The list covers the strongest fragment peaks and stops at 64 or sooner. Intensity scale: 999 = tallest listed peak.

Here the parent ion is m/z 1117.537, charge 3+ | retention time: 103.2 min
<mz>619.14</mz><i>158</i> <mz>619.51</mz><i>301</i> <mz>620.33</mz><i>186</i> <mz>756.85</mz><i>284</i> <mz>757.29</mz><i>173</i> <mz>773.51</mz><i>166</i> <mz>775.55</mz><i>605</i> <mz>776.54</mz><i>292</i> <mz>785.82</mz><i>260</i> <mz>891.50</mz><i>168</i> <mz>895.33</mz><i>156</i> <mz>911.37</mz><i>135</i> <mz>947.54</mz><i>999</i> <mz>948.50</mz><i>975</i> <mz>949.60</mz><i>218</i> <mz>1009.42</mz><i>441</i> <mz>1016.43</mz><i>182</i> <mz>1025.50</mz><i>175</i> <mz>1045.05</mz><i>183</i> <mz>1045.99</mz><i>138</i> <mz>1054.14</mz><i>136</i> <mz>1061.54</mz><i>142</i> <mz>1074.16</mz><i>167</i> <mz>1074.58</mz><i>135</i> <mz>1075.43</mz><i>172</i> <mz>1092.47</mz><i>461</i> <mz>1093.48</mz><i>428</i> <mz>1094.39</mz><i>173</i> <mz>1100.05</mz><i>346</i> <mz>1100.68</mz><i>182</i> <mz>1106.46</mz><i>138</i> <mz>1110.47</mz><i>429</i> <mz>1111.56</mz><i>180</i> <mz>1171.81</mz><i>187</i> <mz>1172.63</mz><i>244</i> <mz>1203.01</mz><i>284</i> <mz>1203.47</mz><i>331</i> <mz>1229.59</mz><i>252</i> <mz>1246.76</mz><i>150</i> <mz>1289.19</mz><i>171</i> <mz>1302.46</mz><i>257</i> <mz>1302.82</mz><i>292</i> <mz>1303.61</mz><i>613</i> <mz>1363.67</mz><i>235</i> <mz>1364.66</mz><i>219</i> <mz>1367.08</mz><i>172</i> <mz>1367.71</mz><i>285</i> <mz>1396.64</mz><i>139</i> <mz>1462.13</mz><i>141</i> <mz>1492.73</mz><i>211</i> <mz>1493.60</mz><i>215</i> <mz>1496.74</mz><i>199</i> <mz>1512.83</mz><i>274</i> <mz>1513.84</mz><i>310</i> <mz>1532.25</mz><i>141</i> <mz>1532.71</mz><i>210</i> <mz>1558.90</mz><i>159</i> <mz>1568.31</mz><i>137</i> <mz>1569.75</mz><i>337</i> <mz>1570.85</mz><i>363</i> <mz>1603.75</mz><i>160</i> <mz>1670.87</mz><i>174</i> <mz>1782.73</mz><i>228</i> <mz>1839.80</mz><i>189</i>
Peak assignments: 619.51 [y7+], 775.55 [y9+], 947.54 [y11+], 1302.82 [y15+], 1512.83 [y17+], 756.85 [y17++], 1569.75 [y18+], 785.82 [y18++], 1670.87 [y19+], 1171.81 [y26++], 1009.42 [b9+], 1110.47 [b10+], 1363.67 [b13+], 1492.73 [b14+], 891.50 [b17++], 1203.01 [b24++], 1100.68 [y13-NH3+], 1092.47 [b10-H2O+], 1367.08 [y29++ or b28++], 776.54 [y9+ M+1], 1111.56 [b10+ M+1], 1364.66 [b13+ M+1], 1493.60 [b14+ M+1], 1513.84 [y17+ M+1], 1570.85 [y18+ M+1]
Possible peptides:
  TPGHPEFGWTPGVESTTGPLGQGIGN[Deamidated]GVGMAAAAK: 75%
Neutral mass: 3349.589 Da

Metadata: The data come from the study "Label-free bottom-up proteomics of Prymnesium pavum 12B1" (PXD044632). Source organism: Prymnesium parvum. Sample details: strain: 12B1; material: lyophilized cell pellet; extract: tryptic peptides (urea/SDS lysate). The proteins had been digested by trypsin. The fragmentation method was CID, and the measurements were made on Orbitrap Fusion. MS2 resolution: low (0.5 m/z tolerance).